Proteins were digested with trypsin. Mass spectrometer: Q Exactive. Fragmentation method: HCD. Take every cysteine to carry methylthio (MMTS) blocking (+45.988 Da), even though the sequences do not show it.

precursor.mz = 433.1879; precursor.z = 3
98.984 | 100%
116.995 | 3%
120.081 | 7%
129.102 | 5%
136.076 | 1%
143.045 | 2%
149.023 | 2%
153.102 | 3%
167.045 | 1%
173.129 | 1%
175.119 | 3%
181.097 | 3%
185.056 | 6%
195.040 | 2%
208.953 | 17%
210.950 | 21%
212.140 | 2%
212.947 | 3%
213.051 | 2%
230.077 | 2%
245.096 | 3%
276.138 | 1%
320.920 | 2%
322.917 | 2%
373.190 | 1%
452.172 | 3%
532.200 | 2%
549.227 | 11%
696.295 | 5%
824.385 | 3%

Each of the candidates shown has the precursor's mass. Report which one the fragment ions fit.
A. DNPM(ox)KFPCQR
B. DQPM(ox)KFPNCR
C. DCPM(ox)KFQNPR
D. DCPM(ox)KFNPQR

DNPM(ox)KFPCQR, labeled A. Count of matched b and y ions: 6 for A, 1 for B, 1 for C and 1 for D.

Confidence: almost certain, 99%
Peak labels: {"y(1) +R": 175.12, "y(3) +CQ": 452.17, "y(4) +P": 549.23, "y(5) +F": 696.30, "y(6) +K": 824.39, "b(2) +DN": 230.08, "y(4)-NH3": 532.20, "b(2)-NH3": 213.05, "imm(F)": 120.08}